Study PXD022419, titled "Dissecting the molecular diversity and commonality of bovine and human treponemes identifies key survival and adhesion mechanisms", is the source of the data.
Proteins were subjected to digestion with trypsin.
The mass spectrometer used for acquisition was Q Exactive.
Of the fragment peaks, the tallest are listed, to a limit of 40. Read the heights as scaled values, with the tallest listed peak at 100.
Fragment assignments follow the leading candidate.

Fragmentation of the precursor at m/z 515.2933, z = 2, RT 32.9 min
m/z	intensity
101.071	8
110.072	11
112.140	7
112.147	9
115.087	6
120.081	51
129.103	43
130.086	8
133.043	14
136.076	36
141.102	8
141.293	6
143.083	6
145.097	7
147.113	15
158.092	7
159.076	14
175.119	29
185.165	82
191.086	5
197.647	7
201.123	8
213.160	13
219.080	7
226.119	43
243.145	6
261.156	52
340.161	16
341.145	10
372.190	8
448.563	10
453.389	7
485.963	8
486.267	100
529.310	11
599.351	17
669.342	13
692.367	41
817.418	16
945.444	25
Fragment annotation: y1+ = 147.113 | y2+ = 261.156 | y4+ = 486.267 | y5+ = 599.351 | y7+ = 817.418 | b2+ = 213.160 | y1-H2O+ = 129.103 | y1-NH3+ = 130.086 | y2-H2O+ = 243.145 | y3-NH3+ = 372.190 | a2+ = 185.165 | int. PQN = 340.161 | immonium Q = 101.071
Assignment: IVSMLPQNK
Match confidence: near certain
Monoisotopic mass: 1028.5689 Da
Mass error: +3.1 ppm
Intensity explained: 49%
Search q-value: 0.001
From protein: L-seryl-tRNA(Sec) selenium transferase (selA, S6A1R4)
Position in protein: 361-369
Measured neutral mass: 1028.572 Da
Order not fixed by the main ion series: I1-V2, S3-M4, P6-Q7